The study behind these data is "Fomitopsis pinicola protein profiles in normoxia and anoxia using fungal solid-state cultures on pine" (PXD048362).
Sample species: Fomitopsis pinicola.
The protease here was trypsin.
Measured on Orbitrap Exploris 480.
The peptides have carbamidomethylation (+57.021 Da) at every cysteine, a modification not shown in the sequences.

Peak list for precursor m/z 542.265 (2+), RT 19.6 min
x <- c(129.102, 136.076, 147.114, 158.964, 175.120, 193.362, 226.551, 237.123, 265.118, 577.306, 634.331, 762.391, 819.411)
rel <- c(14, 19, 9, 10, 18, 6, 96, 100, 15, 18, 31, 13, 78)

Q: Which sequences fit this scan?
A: TYGQGPYAAR, near certain

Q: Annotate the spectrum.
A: imm Y 136.076, y_1 175.120, a_2 237.123, b_2 265.118, y_5 577.306, y_6 634.331, y_7 762.391, y_8 819.411

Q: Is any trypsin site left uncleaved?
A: The peptide contains none.

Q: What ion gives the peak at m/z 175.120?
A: What appears at m/z 175.120 is y_1, namely the last residue (R), charge 1+.

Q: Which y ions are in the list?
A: y1, y5, y6, y7 and y8.